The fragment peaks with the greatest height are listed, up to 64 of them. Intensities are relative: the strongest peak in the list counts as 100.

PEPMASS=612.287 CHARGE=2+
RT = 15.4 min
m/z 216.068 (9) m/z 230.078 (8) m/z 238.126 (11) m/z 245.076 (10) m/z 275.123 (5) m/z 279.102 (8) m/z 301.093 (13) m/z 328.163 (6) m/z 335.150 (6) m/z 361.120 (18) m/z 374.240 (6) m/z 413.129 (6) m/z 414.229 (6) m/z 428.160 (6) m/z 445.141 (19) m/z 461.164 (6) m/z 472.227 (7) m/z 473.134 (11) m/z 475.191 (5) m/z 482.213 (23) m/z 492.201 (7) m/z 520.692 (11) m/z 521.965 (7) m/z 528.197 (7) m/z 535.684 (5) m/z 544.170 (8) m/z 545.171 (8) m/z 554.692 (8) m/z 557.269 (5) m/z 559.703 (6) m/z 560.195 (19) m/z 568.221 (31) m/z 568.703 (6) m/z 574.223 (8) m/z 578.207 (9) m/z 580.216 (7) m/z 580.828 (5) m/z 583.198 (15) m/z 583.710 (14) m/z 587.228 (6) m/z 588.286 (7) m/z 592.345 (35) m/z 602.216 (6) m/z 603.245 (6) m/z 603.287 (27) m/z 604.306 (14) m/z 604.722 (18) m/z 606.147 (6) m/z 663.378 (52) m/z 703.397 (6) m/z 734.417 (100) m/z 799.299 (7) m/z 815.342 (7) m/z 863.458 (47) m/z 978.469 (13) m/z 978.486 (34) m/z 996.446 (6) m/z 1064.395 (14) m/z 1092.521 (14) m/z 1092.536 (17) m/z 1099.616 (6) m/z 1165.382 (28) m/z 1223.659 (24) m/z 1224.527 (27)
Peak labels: 592.345 = y5, 663.378 = y6 +A, 734.417 = y7 +A, 863.458 = y8 +E, 978.486 = y9 +D, 1092.536 = y10 +N, 361.120 = b3 +MND, 473.134 = b4-NH3, 544.170 = b5-NH3, 799.299 = b8-H2O, 603.287 = precursor-H2O++, 328.163 = AANA internal
Proposed peptide: MNDEAANAFLK 0.99
Mods: none
Molecular formula: C52H82N14O18S
Calculated monoisotopic mass: 1222.5652 Da
Share of listed intensity explained: 40%
Bond coverage: 6 of 10
Source protein: DNA polymerase III delta' subunit (Amuc_0612, B2UPH2)
Protein positions: 106-116
Neutral mass: 1222.559 Da
Residues whose order the peaks leave open: N7-K11

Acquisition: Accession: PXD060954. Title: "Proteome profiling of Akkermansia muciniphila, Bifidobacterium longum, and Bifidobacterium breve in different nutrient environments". The sample is from Akkermansia muciniphila ATCC BAA-835. Protease for the digest: trypsin. MS/MS acquired on timsTOF Pro.